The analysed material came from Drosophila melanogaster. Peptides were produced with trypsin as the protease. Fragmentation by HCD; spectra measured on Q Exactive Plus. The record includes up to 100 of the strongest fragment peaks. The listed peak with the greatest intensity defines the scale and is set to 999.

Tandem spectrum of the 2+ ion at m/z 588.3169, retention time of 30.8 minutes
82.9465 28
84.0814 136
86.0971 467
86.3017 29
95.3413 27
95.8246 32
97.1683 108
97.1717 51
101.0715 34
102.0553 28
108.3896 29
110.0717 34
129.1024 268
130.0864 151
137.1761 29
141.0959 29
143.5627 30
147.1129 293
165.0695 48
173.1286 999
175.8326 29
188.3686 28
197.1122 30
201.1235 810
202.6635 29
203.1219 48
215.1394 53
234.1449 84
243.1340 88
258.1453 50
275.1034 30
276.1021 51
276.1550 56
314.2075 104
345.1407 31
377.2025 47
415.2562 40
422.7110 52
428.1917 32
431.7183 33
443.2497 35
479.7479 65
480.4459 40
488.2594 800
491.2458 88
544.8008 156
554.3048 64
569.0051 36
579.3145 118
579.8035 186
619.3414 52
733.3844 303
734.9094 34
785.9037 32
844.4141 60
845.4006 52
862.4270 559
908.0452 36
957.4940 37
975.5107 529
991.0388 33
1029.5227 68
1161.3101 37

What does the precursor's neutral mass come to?
1174.619 Da; that is (m/z − 1.00728) times 2.

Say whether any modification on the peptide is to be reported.
Negative.

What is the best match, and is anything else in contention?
{"SLLENKNTEK": "99%"}

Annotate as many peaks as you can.
y1 147.1129; y2 276.1550; y3 377.2025; y4 491.2458; y5 619.3414; y6 733.3844; y7 862.4270; y7++ 431.7183; y8 975.5107; y8++ 488.2594; y9++ 544.8008; b2 201.1235; b3 314.2075; b4 443.2497; b9 1029.5227; y1-H2O 129.1024; y1-NH3 130.0864; y2-H2O 258.1453; y7-H2O 844.4141; y7-NH3 845.4006; y7-H2O++ 422.7110; y8-H2O 957.4940; y8-NH3++ 479.7479; a2 173.1286; a4 415.2562; prec-H2O++ 579.3145; prec-NH3++ 579.8035; int. LE-CO 215.1394; int. LE 243.1340; int. NTE 345.1407; K-NH3 immonium 84.0814; L/I immonium 86.0971; E immonium 102.0553